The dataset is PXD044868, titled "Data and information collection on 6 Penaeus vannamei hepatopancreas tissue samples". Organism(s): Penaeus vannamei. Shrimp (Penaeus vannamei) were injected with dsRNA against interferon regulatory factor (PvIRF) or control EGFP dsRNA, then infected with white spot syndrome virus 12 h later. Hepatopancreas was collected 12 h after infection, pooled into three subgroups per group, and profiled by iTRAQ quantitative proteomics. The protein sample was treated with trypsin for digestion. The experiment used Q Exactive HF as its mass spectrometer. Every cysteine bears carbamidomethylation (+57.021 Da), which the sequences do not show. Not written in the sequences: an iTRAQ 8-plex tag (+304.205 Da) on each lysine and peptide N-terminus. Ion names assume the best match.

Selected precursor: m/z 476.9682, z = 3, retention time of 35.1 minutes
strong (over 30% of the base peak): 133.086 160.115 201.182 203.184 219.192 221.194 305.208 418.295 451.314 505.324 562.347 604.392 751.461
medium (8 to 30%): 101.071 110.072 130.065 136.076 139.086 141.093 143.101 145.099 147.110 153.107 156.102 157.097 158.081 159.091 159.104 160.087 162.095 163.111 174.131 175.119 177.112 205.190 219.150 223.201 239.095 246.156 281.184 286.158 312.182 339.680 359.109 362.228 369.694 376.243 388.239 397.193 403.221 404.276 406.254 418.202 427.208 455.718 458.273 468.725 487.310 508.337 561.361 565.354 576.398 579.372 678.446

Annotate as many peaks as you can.
y1 (451.314), y2 (579.372), y3 (678.446), b1 (406.254), b2 (505.324), b3 (604.392), b4 (751.461), y2-H2O (561.361), y2-NH3 (562.347), b2-H2O (487.310), a3 (576.398), Imm-Q (101.071), tag ion (305.208)

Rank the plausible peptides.
TVVFVQK (very likely, 90%)

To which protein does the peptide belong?
Alpha-amylase (A0A076L7X4), residues 534 to 540; it is shared, with other genes numbering 2.

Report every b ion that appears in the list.
b1, b2, b3 and b4.